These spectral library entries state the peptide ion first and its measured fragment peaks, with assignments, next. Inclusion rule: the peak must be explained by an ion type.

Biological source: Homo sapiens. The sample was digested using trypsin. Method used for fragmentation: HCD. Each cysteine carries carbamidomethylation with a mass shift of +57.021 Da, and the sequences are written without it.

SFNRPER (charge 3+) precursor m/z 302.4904
{112.087, 1%} imm(R-NH3)
{120.081, 23%} imm(F)
{158.092, 1%} y1-NH3
{175.118, 18%} y1
{207.112, 55%} a2
{235.107, 1%} b2
{271.150, 5%} NR internal
{279.161, 5%} y4++
{327.668, 12%} y5-NH3++
{336.182, 100%} y5++
{384.188, 1%} y3-NH3
{401.211, 22%} y3
{409.716, 58%} y6++
{418.218, 1%} FNR internal
{497.242, 8%} NRPE internal
{540.287, 1%} y4-NH3
{654.328, 3%} y5-NH3
P(correct): 99%

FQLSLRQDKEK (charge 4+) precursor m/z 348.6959
{120.081, 100%} imm(F)
{129.102, 24%} y1-H2O
{130.086, 9%} y1-NH3
{147.113, 9%} y1
{173.128, 7%} LS-CO internal
{201.123, 2%} LS internal
{258.144, 9%} y2-H2O
{259.107, 3%} b2-NH3
{276.132, 3%} b2
{276.159, 5%} y2
{357.224, 4%} SLR internal
{393.216, 1%} y6-H2O++
{393.709, 2%} y6-NH3++
{400.196, 3%} RQD internal
{402.221, 2%} y6++
{404.252, 4%} y3
{449.758, 2%} y7-H2O++
{450.253, 2%} y7-NH3++
{458.763, 5%} y7++
{493.275, 5%} y8-H2O++
{493.772, 6%} y8-H2O++ M+1
{502.280, 15%} y8++
{513.274, 4%} LRQD internal
{550.297, 3%} b9-NH3++
{629.324, 2%} y5-H2O
{728.405, 8%} b6-NH3
P(correct): 99%

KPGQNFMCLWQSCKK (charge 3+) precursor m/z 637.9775
{101.072, 26%} imm(Q)
{104.054, 28%} imm(M)
{120.082, 42%} imm(F)
{129.103, 90%} y1-H2O
{130.088, 12%} y1-NH3
{133.044, 43%} imm(C(cam))
{147.114, 6%} y1
{159.093, 90%} imm(W)
{226.158, 7%} b2
{246.128, 4%} CL-CO internal
{248.070, 5%} SC internal
{274.122, 4%} CL internal
{275.209, 5%} y2
{283.141, 11%} PGQ internal
{289.135, 14%} CK internal
{300.170, 4%} LW internal
{317.158, 7%} y5-NH3++
{336.678, 4%} b6++
{418.709, 22%} y6++
{435.242, 13%} y3
{522.274, 55%} y4
{525.281, 5%} b5
{544.257, 6%} PGQNF internal
{555.270, 6%} y8++
{595.275, 7%} y14+++
{595.615, 12%} y14+++ M+1
{631.975, 16%} precursor-H2O+++
{632.306, 30%} precursor-NH3+++
{633.312, 37%} y5-NH3
{650.333, 75%} y5
{655.330, 5%} b6-NH3
{672.350, 40%} b6
{803.393, 40%} b7
{836.415, 100%} y6
{843.880, 13%} y13++
{844.385, 15%} y13++ M+1
{892.413, 48%} y14++
{963.425, 34%} b8
{1076.506, 43%} b9
P(correct): 99%

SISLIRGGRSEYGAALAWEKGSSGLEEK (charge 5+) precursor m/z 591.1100
{129.103, 27%} y1-H2O
{130.066, 5%} y2-NH3++
{130.087, 6%} y1-NH3
{136.076, 6%} imm(Y)
{147.113, 7%} y1
{159.092, 16%} imm(W)
{173.129, 100%} a2
{201.124, 11%} b2
{258.123, 2%} AW internal
{258.146, 14%} y2-H2O
{276.156, 9%} y2
{316.130, 2%} WE internal
{387.189, 5%} y3-H2O
{405.199, 2%} y3
{467.745, 4%} y9++
{575.303, 3%} y5
{625.313, 3%} y11++
{660.831, 3%} y12++
{662.340, 4%} y6
{688.860, 22%} b13++
{724.383, 3%} b14++
{749.368, 4%} y7
{751.397, 2%} b15-NH3++
{759.911, 3%} b15++
{788.381, 3%} y8-H2O
{806.390, 26%} y8
{934.487, 8%} y9
{1063.528, 2%} y10
P(correct): 99%

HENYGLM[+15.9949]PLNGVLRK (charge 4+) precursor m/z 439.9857
{102.055, 3%} imm(E)
{110.071, 87%} imm(H)
{129.102, 22%} y1-H2O
{130.086, 21%} y1-NH3
{136.076, 100%} imm(Y)
{147.113, 25%} y1
{183.149, 59%} PL-CO internal
{200.139, 8%} y3-NH3++
{211.144, 26%} PL internal
{228.134, 3%} LN internal
{239.114, 7%} a2
{245.095, 4%} M[+15.9949]P internal
{249.098, 9%} b2-H2O
{261.127, 4%} LM[+15.9949] internal
{267.108, 25%} b2
{271.139, 4%} NGV internal
{272.610, 3%} b4++
{286.187, 3%} y2-NH3
{301.122, 16%} b5++
{303.214, 13%} y2
{325.185, 9%} PLN internal
{335.205, 3%} y6-NH3++
{343.717, 4%} y6++
{363.140, 34%} b3-H2O
{381.151, 48%} b3
{400.260, 8%} y7++
{416.298, 38%} y3
{423.983, 12%} precursor-CH4SO++++
{424.233, 15%} precursor-CH4SO++++ M+1
{448.787, 81%} y8++
{490.303, 17%} y9-CH4SO++
{513.794, 8%} y9-NH3++
{515.369, 3%} y4
{516.222, 4%} a4
{522.306, 15%} y9++
{544.215, 16%} b4
{572.387, 31%} y5
{573.237, 7%} a5
{583.226, 3%} b5-H2O
{584.212, 7%} b5-NH3
{601.235, 85%} b5
{669.401, 9%} y6-NH3
{686.320, 12%} a6
{686.428, 82%} y6
{714.318, 58%} b6
{782.492, 3%} y7-NH3
{799.513, 38%} y7
{896.566, 19%} y8
P(correct): 99%